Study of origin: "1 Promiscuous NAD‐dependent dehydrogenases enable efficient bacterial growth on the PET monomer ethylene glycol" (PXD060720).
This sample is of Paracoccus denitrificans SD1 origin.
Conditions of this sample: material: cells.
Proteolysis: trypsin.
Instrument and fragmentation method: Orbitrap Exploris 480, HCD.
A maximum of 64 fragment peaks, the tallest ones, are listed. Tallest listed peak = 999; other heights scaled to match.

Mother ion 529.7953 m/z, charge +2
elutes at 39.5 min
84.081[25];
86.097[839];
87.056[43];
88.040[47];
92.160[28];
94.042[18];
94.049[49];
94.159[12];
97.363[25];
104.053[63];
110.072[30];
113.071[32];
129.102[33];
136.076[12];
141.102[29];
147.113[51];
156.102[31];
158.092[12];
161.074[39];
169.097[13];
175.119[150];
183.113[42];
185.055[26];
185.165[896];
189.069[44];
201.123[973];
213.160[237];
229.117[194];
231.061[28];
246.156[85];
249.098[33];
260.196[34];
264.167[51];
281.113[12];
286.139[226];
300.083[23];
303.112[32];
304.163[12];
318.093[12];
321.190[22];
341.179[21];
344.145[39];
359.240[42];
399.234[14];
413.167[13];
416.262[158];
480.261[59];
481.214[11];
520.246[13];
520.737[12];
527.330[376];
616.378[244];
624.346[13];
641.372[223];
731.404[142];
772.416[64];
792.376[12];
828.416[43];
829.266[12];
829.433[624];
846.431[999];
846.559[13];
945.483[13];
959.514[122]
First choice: VIGLSDDIAR [very likely]
Modifications: none
Mass error: -0.7 ppm
Explained intensity: 59%
Backbone bonds with an ion: 5 of 9
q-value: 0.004
Species: Paracoccus denitrificans
Fragment annotation:
846.431 → y8
201.123 → int LS
185.165 → a2
86.097 → immonium L/I
213.160 → b2
175.119 → y1
959.514 → y9
246.156 → y2
480.261 → y9^2
88.040 → immonium D
828.416 → y8-H2O
183.113 → int LS-H2O
359.240 → y3
344.145 → int DDI
231.061 → int DD
300.083 → int SDD-H2O
318.093 → int SDD
158.092 → y1-NH3
Probable co-eluting peptide: DIGMNPALAR/2 at m/z 529.28, with b2 229.117, b3 286.139, y5 527.330, y6 641.372, y7 772.416, y8 829.433